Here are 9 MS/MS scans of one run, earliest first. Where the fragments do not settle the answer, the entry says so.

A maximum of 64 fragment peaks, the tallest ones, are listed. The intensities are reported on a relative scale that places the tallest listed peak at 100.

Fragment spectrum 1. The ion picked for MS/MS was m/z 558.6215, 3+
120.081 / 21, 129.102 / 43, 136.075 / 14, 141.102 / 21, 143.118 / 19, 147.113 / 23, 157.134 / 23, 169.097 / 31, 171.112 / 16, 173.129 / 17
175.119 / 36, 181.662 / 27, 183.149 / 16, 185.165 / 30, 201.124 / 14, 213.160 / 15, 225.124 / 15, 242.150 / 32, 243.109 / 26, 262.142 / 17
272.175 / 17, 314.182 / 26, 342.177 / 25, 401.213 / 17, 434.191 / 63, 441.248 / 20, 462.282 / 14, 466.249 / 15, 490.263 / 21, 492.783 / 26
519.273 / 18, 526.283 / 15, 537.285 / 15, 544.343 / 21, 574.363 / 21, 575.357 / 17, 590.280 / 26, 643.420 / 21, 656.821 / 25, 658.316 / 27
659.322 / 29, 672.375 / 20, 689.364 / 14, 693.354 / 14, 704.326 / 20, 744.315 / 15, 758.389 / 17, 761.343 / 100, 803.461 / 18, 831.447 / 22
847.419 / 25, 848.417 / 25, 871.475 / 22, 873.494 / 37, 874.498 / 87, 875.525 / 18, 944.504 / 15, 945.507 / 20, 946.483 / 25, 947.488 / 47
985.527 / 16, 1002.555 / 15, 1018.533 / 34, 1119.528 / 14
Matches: {"AGNVVLSSAIGNGVGDDK with an M+1 precursor": "99%"}
Intensity explained: 29%
Fragment assignments:
120.081 / 21 [n/a], 129.102 / 43 [y1-H2O], 136.075 / 14 [n/a], 141.102 / 21 [n/a], 143.118 / 19 [n/a], 147.113 / 23 [y1], 157.134 / 23 [n/a], 169.097 / 31 [n/a], 171.112 / 16 [n/a], 173.129 / 17 [n/a]
175.119 / 36 [n/a], 181.662 / 27 [n/a], 183.149 / 16 [n/a], 185.165 / 30 [n/a], 201.124 / 14 [n/a], 213.160 / 15 [n/a], 225.124 / 15 [n/a], 242.150 / 32 [internal-AIG], 243.109 / 26 [b3], 262.142 / 17 [y2]
272.175 / 17 [n/a], 314.182 / 26 [a4], 342.177 / 25 [b4], 401.213 / 17 [n/a], 434.191 / 63 [y4], 441.248 / 20 [b5], 462.282 / 14 [n/a], 466.249 / 15 [n/a], 490.263 / 21 [n/a], 492.783 / 26 [n/a]
519.273 / 18 [n/a], 526.283 / 15 [n/a], 537.285 / 15 [n/a], 544.343 / 21 [n/a], 574.363 / 21 [n/a], 575.357 / 17 [n/a], 590.280 / 26 [y6], 643.420 / 21 [n/a], 656.821 / 25 [n/a], 658.316 / 27 [n/a]
659.322 / 29 [n/a], 672.375 / 20 [n/a], 689.364 / 14 [n/a], 693.354 / 14 [n/a], 704.326 / 20 [y7], 744.315 / 15 [y8-NH3], 758.389 / 17 [n/a], 761.343 / 100 [y8], 803.461 / 18 [n/a], 831.447 / 22 [n/a]
847.419 / 25 [n/a], 848.417 / 25 [n/a], 871.475 / 22 [n/a], 873.494 / 37 [n/a], 874.498 / 87 [n/a], 875.525 / 18 [n/a], 944.504 / 15 [n/a], 945.507 / 20 [n/a], 946.483 / 25 [n/a], 947.488 / 47 [n/a]
985.527 / 16 [n/a], 1002.555 / 15 [n/a], 1018.533 / 34 [n/a], 1119.528 / 14 [y12]

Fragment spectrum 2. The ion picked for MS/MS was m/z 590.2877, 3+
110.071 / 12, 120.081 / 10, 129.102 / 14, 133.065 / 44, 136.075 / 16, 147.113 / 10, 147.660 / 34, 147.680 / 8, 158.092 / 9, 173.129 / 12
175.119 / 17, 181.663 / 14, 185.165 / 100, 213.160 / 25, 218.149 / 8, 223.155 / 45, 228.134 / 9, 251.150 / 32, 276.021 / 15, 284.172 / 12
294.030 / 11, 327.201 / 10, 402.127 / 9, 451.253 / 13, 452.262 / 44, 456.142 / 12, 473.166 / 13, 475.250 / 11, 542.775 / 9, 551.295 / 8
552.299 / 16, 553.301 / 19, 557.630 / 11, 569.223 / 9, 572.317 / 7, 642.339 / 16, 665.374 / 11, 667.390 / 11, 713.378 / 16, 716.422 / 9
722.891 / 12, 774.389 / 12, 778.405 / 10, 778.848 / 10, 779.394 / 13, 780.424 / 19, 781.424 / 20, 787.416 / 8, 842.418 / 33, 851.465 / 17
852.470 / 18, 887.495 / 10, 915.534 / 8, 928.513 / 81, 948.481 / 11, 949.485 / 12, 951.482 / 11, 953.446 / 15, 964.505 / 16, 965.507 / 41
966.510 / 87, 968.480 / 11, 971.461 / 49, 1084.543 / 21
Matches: {"VLNDDGAIEEAW[+3.9949]PAHK": "90%"}
Mass error: -0.9 ppm; Intensity explained: 32%
Fragment assignments:
110.071 / 12 [imm. H], 120.081 / 10 [n/a], 129.102 / 14 [y1-H2O], 133.065 / 44 [n/a], 136.075 / 16 [n/a], 147.113 / 10 [y1], 147.660 / 34 [n/a], 147.680 / 8 [n/a], 158.092 / 9 [n/a], 173.129 / 12 [n/a]
175.119 / 17 [n/a], 181.663 / 14 [n/a], 185.165 / 100 [a2], 213.160 / 25 [b2], 218.149 / 8 [n/a], 223.155 / 45 [n/a], 228.134 / 9 [n/a], 251.150 / 32 [n/a], 276.021 / 15 [n/a], 284.172 / 12 [y2]
294.030 / 11 [n/a], 327.201 / 10 [b3], 402.127 / 9 [internal-NDDG], 451.253 / 13 [n/a], 452.262 / 44 [y4], 456.142 / 12 [n/a], 473.166 / 13 [n/a], 475.250 / 11 [n/a], 542.775 / 9 [y9²⁺], 551.295 / 8 [n/a]
552.299 / 16 [n/a], 553.301 / 19 [n/a], 557.630 / 11 [n/a], 569.223 / 9 [n/a], 572.317 / 7 [n/a], 642.339 / 16 [y5], 665.374 / 11 [n/a], 667.390 / 11 [n/a], 713.378 / 16 [y6], 716.422 / 9 [n/a]
722.891 / 12 [n/a], 774.389 / 12 [n/a], 778.405 / 10 [n/a], 778.848 / 10 [y14²⁺], 779.394 / 13 [n/a], 780.424 / 19 [n/a], 781.424 / 20 [n/a], 787.416 / 8 [n/a], 842.418 / 33 [y7], 851.465 / 17 [n/a]
852.470 / 18 [n/a], 887.495 / 10 [n/a], 915.534 / 8 [n/a], 928.513 / 81 [n/a], 948.481 / 11 [n/a], 949.485 / 12 [n/a], 951.482 / 11 [n/a], 953.446 / 15 [y8-H2O], 964.505 / 16 [n/a], 965.507 / 41 [n/a]
966.510 / 87 [n/a], 968.480 / 11 [n/a], 971.461 / 49 [y8], 1084.543 / 21 [y9]

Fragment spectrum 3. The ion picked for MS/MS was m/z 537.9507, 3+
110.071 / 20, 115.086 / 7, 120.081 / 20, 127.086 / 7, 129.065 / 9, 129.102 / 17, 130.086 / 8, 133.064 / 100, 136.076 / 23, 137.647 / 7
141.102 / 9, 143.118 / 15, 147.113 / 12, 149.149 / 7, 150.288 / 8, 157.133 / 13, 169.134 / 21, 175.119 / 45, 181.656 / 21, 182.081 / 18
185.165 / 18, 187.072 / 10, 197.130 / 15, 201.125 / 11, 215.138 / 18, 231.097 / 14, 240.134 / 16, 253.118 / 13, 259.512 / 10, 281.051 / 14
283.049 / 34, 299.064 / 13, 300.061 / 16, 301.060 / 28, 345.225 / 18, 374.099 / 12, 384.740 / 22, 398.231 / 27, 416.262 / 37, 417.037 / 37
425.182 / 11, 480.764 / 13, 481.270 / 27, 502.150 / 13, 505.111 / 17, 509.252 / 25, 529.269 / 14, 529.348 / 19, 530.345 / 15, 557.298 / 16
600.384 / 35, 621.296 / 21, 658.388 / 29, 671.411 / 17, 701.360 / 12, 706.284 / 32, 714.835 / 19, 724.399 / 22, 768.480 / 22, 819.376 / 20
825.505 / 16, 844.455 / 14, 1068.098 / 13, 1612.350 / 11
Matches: {"LEQC[+57.0215]TGPGPAALAGIR with an M+1 precursor": "99%"}
Intensity explained: 22%
Fragment assignments:
110.071 / 20 [n/a], 115.086 / 7 [n/a], 120.081 / 20 [n/a], 127.086 / 7 [n/a], 129.065 / 9 [n/a], 129.102 / 17 [n/a], 130.086 / 8 [n/a], 133.064 / 100 [n/a], 136.076 / 23 [n/a], 137.647 / 7 [n/a]
141.102 / 9 [n/a], 143.118 / 15 [n/a], 147.113 / 12 [n/a], 149.149 / 7 [n/a], 150.288 / 8 [n/a], 157.133 / 13 [n/a], 169.134 / 21 [n/a], 175.119 / 45 [y1], 181.656 / 21 [n/a], 182.081 / 18 [n/a]
185.165 / 18 [n/a], 187.072 / 10 [n/a], 197.130 / 15 [n/a], 201.125 / 11 [n/a], 215.138 / 18 [a2], 231.097 / 14 [n/a], 240.134 / 16 [internal-PAA], 253.118 / 13 [n/a], 259.512 / 10 [n/a], 281.051 / 14 [n/a]
283.049 / 34 [n/a], 299.064 / 13 [n/a], 300.061 / 16 [n/a], 301.060 / 28 [n/a], 345.225 / 18 [y3], 374.099 / 12 [n/a], 384.740 / 22 [y8²⁺], 398.231 / 27 [n/a], 416.262 / 37 [y4], 417.037 / 37 [n/a]
425.182 / 11 [n/a], 480.764 / 13 [n/a], 481.270 / 27 [n/a], 502.150 / 13 [n/a], 505.111 / 17 [n/a], 509.252 / 25 [n/a], 529.269 / 14 [n/a], 529.348 / 19 [y5], 530.345 / 15 [n/a], 557.298 / 16 [n/a]
600.384 / 35 [y6], 621.296 / 21 [n/a], 658.388 / 29 [n/a], 671.411 / 17 [y7], 701.360 / 12 [n/a], 706.284 / 32 [n/a], 714.835 / 19 [n/a], 724.399 / 22 [n/a], 768.480 / 22 [y8], 819.376 / 20 [n/a]
825.505 / 16 [y9], 844.455 / 14 [n/a], 1068.098 / 13 [n/a], 1612.350 / 11 [n/a]

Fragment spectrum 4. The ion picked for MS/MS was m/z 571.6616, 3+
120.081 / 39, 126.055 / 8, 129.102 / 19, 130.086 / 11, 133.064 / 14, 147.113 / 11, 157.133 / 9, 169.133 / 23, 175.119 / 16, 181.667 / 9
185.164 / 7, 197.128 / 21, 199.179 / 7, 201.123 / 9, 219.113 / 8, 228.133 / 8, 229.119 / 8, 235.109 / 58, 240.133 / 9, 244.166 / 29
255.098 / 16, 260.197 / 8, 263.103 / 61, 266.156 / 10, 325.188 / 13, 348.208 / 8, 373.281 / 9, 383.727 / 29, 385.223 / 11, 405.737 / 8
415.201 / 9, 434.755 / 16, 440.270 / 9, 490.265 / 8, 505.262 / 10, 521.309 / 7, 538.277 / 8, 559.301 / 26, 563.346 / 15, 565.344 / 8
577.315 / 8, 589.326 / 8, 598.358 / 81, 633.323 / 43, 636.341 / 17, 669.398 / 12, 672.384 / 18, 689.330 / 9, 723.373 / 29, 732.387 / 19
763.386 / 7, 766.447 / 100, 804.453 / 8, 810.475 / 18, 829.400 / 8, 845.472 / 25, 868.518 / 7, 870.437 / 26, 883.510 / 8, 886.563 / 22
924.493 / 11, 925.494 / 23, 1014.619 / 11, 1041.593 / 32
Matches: {"PVQPHIPVLVGAAGTEK": "99%"}
Mass error: +0.5 ppm; Intensity explained: 27%
Fragment assignments:
120.081 / 39 [n/a], 126.055 / 8 [n/a], 129.102 / 19 [y1-H2O], 130.086 / 11 [y1-NH3], 133.064 / 14 [n/a], 147.113 / 11 [y1], 157.133 / 9 [n/a], 169.133 / 23 [a2], 175.119 / 16 [n/a], 181.667 / 9 [n/a]
185.164 / 7 [n/a], 197.128 / 21 [b2], 199.179 / 7 [n/a], 201.123 / 9 [n/a], 219.113 / 8 [n/a], 228.133 / 8 [internal-VGA], 229.119 / 8 [n/a], 235.109 / 58 [n/a], 240.133 / 9 [n/a], 244.166 / 29 [n/a]
255.098 / 16 [n/a], 260.197 / 8 [n/a], 263.103 / 61 [n/a], 266.156 / 10 [n/a], 325.188 / 13 [b3], 348.208 / 8 [n/a], 373.281 / 9 [n/a], 383.727 / 29 [n/a], 385.223 / 11 [b7²⁺], 405.737 / 8 [n/a]
415.201 / 9 [n/a], 434.755 / 16 [b8²⁺], 440.270 / 9 [n/a], 490.265 / 8 [n/a], 505.262 / 10 [y5], 521.309 / 7 [y11²⁺], 538.277 / 8 [n/a], 559.301 / 26 [b5], 563.346 / 15 [n/a], 565.344 / 8 [n/a]
577.315 / 8 [n/a], 589.326 / 8 [n/a], 598.358 / 81 [n/a], 633.323 / 43 [y7], 636.341 / 17 [n/a], 669.398 / 12 [n/a], 672.384 / 18 [b6], 689.330 / 9 [n/a], 723.373 / 29 [n/a], 732.387 / 19 [y8]
763.386 / 7 [n/a], 766.447 / 100 [n/a], 804.453 / 8 [n/a], 810.475 / 18 [n/a], 829.400 / 8 [n/a], 845.472 / 25 [y9], 868.518 / 7 [b8], 870.437 / 26 [n/a], 883.510 / 8 [n/a], 886.563 / 22 [n/a]
924.493 / 11 [n/a], 925.494 / 23 [n/a], 1014.619 / 11 [n/a], 1041.593 / 32 [y11]

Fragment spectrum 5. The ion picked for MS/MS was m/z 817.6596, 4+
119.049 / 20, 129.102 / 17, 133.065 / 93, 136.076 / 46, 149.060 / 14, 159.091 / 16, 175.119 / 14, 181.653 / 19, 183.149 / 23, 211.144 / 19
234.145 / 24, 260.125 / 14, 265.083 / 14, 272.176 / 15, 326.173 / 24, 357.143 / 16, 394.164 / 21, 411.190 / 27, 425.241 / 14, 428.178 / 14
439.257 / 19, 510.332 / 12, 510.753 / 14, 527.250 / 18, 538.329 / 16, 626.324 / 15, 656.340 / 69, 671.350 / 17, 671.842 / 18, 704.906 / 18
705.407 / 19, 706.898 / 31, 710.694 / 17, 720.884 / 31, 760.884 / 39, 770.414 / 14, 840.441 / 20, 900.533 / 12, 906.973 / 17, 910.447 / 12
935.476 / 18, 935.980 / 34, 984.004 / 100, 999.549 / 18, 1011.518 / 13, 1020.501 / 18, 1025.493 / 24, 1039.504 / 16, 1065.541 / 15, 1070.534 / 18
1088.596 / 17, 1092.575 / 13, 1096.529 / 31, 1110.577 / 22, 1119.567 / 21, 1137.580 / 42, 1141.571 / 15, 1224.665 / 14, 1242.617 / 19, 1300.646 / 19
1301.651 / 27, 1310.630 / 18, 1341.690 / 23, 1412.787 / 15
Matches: {"WLVNGHETTVYPGSDAVVVTATEHAEAEKR with an M+1 precursor": "90%"}
Intensity explained: 47%
Fragment assignments:
119.049 / 20 [n/a], 129.102 / 17 [n/a], 133.065 / 93 [n/a], 136.076 / 46 [imm. Y], 149.060 / 14 [n/a], 159.091 / 16 [imm. W], 175.119 / 14 [y1], 181.653 / 19 [n/a], 183.149 / 23 [n/a], 211.144 / 19 [n/a]
234.145 / 24 [n/a], 260.125 / 14 [n/a], 265.083 / 14 [n/a], 272.176 / 15 [a2], 326.173 / 24 [n/a], 357.143 / 16 [internal-PGSD], 394.164 / 21 [n/a], 411.190 / 27 [n/a], 425.241 / 14 [n/a], 428.178 / 14 [n/a]
439.257 / 19 [n/a], 510.332 / 12 [n/a], 510.753 / 14 [b9-H2O²⁺], 527.250 / 18 [internal-PGSDAV], 538.329 / 16 [n/a], 626.324 / 15 [n/a], 656.340 / 69 [y19³⁺], 671.350 / 17 [y12²⁺], 671.842 / 18 [n/a], 704.906 / 18 [n/a]
705.407 / 19 [n/a], 706.898 / 31 [n/a], 710.694 / 17 [y20³⁺], 720.884 / 31 [y13²⁺], 760.884 / 39 [n/a], 770.414 / 14 [y14²⁺], 840.441 / 20 [y7], 900.533 / 12 [n/a], 906.973 / 17 [y17²⁺], 910.447 / 12 [n/a]
935.476 / 18 [y18²⁺], 935.980 / 34 [y18²⁺ isotope], 984.004 / 100 [y19²⁺], 999.549 / 18 [n/a], 1011.518 / 13 [n/a], 1020.501 / 18 [b9-H2O], 1025.493 / 24 [n/a], 1039.504 / 16 [n/a], 1065.541 / 15 [y20²⁺], 1070.534 / 18 [y9]
1088.596 / 17 [n/a], 1092.575 / 13 [n/a], 1096.529 / 31 [n/a], 1110.577 / 22 [n/a], 1119.567 / 21 [b10-H2O], 1137.580 / 42 [b10], 1141.571 / 15 [y10], 1224.665 / 14 [n/a], 1242.617 / 19 [y11], 1300.646 / 19 [b11]
1301.651 / 27 [b11 isotope], 1310.630 / 18 [n/a], 1341.690 / 23 [y12], 1412.787 / 15 [n/a]

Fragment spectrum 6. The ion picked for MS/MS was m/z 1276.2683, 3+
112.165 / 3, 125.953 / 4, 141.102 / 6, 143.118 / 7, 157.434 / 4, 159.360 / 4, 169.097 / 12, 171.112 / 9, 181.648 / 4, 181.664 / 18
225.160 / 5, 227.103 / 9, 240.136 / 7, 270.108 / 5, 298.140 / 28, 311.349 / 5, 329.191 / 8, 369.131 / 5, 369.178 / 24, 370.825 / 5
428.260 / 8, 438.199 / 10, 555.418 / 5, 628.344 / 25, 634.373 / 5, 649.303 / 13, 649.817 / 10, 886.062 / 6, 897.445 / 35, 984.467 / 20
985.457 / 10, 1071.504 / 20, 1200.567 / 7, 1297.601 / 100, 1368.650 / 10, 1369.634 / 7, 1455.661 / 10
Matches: {"VAVSSFGM[+15.9949]SGTNVHAIVEEAPAEASAPESSPGDAEVGPR with an M+1 precursor": "90%"}
Intensity explained: 78%
Fragment assignments:
112.165 / 3 [n/a], 125.953 / 4 [n/a], 141.102 / 6 [internal-AP-CO], 143.118 / 7 [a2], 157.434 / 4 [n/a], 159.360 / 4 [n/a], 169.097 / 12 [internal-AP], 171.112 / 9 [b2], 181.648 / 4 [n/a], 181.664 / 18 [n/a]
225.160 / 5 [n/a], 227.103 / 9 [internal-PE], 240.136 / 7 [internal-APA], 270.108 / 5 [internal-PGD], 298.140 / 28 [internal-EAP], 311.349 / 5 [n/a], 329.191 / 8 [y3], 369.131 / 5 [n/a], 369.178 / 24 [internal-EAPA], 370.825 / 5 [n/a]
428.260 / 8 [y4], 438.199 / 10 [n/a], 555.418 / 5 [n/a], 628.344 / 25 [y6], 634.373 / 5 [n/a], 649.303 / 13 [y13²⁺], 649.817 / 10 [n/a], 886.062 / 6 [n/a], 897.445 / 35 [y9], 984.467 / 20 [y10]
985.457 / 10 [n/a], 1071.504 / 20 [y11], 1200.567 / 7 [y12], 1297.601 / 100 [y13], 1368.650 / 10 [y14], 1369.634 / 7 [b28-NH3²⁺], 1455.661 / 10 [y15]

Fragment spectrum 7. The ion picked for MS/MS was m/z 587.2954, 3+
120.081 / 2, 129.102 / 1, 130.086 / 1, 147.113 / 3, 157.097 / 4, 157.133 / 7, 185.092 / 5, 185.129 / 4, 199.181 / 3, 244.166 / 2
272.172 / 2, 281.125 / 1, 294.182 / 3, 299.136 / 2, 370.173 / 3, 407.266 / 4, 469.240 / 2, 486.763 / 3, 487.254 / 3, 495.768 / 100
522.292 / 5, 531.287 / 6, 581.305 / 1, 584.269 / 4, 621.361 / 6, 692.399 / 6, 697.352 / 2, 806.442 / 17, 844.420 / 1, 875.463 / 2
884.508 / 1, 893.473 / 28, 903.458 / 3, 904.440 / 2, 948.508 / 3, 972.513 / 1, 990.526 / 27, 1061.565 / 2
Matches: {"YPQAELYDVVPPDPR with an M+1 precursor": "40%"}
Fragment assignments:
120.081 / 2 [n/a], 129.102 / 1 [n/a], 130.086 / 1 [n/a], 147.113 / 3 [n/a], 157.097 / 4 [n/a], 157.133 / 7 [n/a], 185.092 / 5 [n/a], 185.129 / 4 [n/a], 199.181 / 3 [n/a], 244.166 / 2 [n/a]
272.172 / 2 [y2], 281.125 / 1 [n/a], 294.182 / 3 [n/a], 299.136 / 2 [n/a], 370.173 / 3 [y3-NH3], 407.266 / 4 [n/a], 469.240 / 2 [n/a], 486.763 / 3 [n/a], 487.254 / 3 [n/a], 495.768 / 100 [n/a]
522.292 / 5 [n/a], 531.287 / 6 [n/a], 581.305 / 1 [y5], 584.269 / 4 [n/a], 621.361 / 6 [n/a], 692.399 / 6 [n/a], 697.352 / 2 [n/a], 806.442 / 17 [n/a], 844.420 / 1 [n/a], 875.463 / 2 [n/a]
884.508 / 1 [n/a], 893.473 / 28 [n/a], 903.458 / 3 [n/a], 904.440 / 2 [n/a], 948.508 / 3 [n/a], 972.513 / 1 [n/a], 990.526 / 27 [n/a], 1061.565 / 2 [n/a]

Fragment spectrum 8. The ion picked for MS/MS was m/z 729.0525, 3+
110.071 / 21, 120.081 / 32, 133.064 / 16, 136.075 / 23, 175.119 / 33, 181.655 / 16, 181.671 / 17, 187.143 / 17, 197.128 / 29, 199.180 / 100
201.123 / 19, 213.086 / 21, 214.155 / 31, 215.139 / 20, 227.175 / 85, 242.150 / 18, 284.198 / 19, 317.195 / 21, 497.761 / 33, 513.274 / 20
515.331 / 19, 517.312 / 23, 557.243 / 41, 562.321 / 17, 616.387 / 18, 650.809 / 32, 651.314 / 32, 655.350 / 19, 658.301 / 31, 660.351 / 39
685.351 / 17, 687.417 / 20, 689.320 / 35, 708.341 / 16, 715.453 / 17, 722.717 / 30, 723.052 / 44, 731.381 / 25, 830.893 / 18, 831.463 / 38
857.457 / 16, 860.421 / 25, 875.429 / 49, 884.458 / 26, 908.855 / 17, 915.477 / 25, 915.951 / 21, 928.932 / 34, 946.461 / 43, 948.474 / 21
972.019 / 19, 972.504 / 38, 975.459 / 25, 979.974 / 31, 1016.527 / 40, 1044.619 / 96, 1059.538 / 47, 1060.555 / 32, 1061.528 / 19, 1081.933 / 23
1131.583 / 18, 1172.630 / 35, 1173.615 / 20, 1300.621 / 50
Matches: {"QLLTQQYHLLASVEQDAAR with an M+1 precursor": "99%"}
Intensity explained: 29%
Fragment assignments:
110.071 / 21 [imm. H], 120.081 / 32 [n/a], 133.064 / 16 [n/a], 136.075 / 23 [imm. Y], 175.119 / 33 [y1], 181.655 / 16 [n/a], 181.671 / 17 [n/a], 187.143 / 17 [n/a], 197.128 / 29 [n/a], 199.180 / 100 [n/a]
201.123 / 19 [n/a], 213.086 / 21 [n/a], 214.155 / 31 [a2], 215.139 / 20 [n/a], 227.175 / 85 [n/a], 242.150 / 18 [b2], 284.198 / 19 [n/a], 317.195 / 21 [y3], 497.761 / 33 [b8-H2O²⁺], 513.274 / 20 [n/a]
515.331 / 19 [n/a], 517.312 / 23 [n/a], 557.243 / 41 [n/a], 562.321 / 17 [n/a], 616.387 / 18 [n/a], 650.809 / 32 [n/a], 651.314 / 32 [n/a], 655.350 / 19 [y12²⁺], 658.301 / 31 [n/a], 660.351 / 39 [n/a]
685.351 / 17 [n/a], 687.417 / 20 [n/a], 689.320 / 35 [y6], 708.341 / 16 [n/a], 715.453 / 17 [n/a], 722.717 / 30 [precursor-H2O³⁺], 723.052 / 44 [precursor-NH3³⁺], 731.381 / 25 [n/a], 830.893 / 18 [n/a], 831.463 / 38 [n/a]
857.457 / 16 [b7-H2O], 860.421 / 25 [n/a], 875.429 / 49 [y8], 884.458 / 26 [n/a], 908.855 / 17 [n/a], 915.477 / 25 [y16²⁺], 915.951 / 21 [n/a], 928.932 / 34 [n/a], 946.461 / 43 [y9], 948.474 / 21 [n/a]
972.019 / 19 [y17²⁺], 972.504 / 38 [n/a], 975.459 / 25 [n/a], 979.974 / 31 [n/a], 1016.527 / 40 [n/a], 1044.619 / 96 [n/a], 1059.538 / 47 [y10], 1060.555 / 32 [n/a], 1061.528 / 19 [n/a], 1081.933 / 23 [n/a]
1131.583 / 18 [n/a], 1172.630 / 35 [y11], 1173.615 / 20 [n/a], 1300.621 / 50 [n/a]

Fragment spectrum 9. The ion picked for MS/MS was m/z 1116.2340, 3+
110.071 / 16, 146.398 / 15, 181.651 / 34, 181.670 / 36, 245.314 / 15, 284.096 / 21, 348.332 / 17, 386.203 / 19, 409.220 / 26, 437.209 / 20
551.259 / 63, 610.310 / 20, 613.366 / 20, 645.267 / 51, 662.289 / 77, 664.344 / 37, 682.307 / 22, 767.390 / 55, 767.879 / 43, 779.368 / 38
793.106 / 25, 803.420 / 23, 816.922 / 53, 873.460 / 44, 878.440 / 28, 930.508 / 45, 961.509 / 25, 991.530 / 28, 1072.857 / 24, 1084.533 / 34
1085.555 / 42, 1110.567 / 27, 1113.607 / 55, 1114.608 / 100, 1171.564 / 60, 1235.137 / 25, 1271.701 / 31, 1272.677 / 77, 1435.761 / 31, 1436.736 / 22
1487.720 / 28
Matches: {"KRHPDLDENLISDVILGC[+57.0215]VSPVGDQGGDIAR with an M+1 precursor": "60%"}
Fragment assignments:
110.071 / 16 [imm. H], 146.398 / 15 [n/a], 181.651 / 34 [n/a], 181.670 / 36 [n/a], 245.314 / 15 [n/a], 284.096 / 21 [n/a], 348.332 / 17 [n/a], 386.203 / 19 [n/a], 409.220 / 26 [n/a], 437.209 / 20 [n/a]
551.259 / 63 [n/a], 610.310 / 20 [n/a], 613.366 / 20 [n/a], 645.267 / 51 [n/a], 662.289 / 77 [n/a], 664.344 / 37 [n/a], 682.307 / 22 [n/a], 767.390 / 55 [b13²⁺], 767.879 / 43 [n/a], 779.368 / 38 [n/a]
793.106 / 25 [n/a], 803.420 / 23 [n/a], 816.922 / 53 [b14²⁺], 873.460 / 44 [b15²⁺], 878.440 / 28 [n/a], 930.508 / 45 [n/a], 961.509 / 25 [n/a], 991.530 / 28 [n/a], 1072.857 / 24 [n/a], 1084.533 / 34 [y11]
1085.555 / 42 [n/a], 1110.567 / 27 [n/a], 1113.607 / 55 [n/a], 1114.608 / 100 [n/a], 1171.564 / 60 [y12], 1235.137 / 25 [n/a], 1271.701 / 31 [n/a], 1272.677 / 77 [n/a], 1435.761 / 31 [n/a], 1436.736 / 22 [b27²⁺]
1487.720 / 28 [y15]

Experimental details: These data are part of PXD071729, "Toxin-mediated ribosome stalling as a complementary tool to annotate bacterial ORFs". The sample under study is from Mycobacterium tuberculosis H37Rv. The study uses induction of the ribosome-stalling toxin VapC4 in Mycobacterium tuberculosis to find newly synthesized proteins and help annotate open reading frames. A vapC4 expression plasmid was induced (or not) with anhydrotetracycline in a parental strain and a vapBC4 deletion strain, and nascent proteins were labelled and enriched. Cultures induced with anhydrotetracycline 36 h, labelled with azidohomoalanine 12 h; newly synthesized proteins captured on alkyne click-chemistry resin, on-column trypsin digestion; label-free LC-MS/MS on Orbitrap Eclipse. The digestion used trypsin. Which instrument? Orbitrap Eclipse.